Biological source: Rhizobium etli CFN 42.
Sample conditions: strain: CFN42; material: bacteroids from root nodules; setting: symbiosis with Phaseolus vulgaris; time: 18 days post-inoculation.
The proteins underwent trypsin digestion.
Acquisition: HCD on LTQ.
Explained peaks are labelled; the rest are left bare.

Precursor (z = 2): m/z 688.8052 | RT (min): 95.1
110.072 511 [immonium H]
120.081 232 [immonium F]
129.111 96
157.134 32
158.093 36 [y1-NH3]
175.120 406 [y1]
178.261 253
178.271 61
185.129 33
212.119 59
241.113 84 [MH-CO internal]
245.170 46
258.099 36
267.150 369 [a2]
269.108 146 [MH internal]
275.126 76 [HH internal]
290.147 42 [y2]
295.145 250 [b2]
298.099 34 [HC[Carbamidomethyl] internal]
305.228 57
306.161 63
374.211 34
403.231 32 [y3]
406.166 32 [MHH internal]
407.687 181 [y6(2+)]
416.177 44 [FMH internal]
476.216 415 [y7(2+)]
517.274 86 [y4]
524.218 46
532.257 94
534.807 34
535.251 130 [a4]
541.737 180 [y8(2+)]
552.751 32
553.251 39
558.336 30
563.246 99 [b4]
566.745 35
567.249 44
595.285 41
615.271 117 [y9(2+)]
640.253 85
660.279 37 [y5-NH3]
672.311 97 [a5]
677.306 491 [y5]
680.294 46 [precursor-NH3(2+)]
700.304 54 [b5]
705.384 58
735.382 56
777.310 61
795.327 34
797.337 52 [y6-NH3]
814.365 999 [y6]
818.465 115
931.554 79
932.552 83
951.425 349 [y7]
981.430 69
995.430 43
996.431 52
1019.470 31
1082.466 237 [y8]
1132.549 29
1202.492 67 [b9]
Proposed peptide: FFMHHC[Carbamidomethyl]NIDR
Probability: 99%
PTMs: carbamidomethylation on C6; Theoretical neutral mass: 1375.5914 Da; Cleavages seen: 9 of 9; From protein: Monophenol monooxygenase protein (RHE_PD00076, Q8KIL0); Measured neutral mass: 1375.596 Da; Stretches of unproven order: none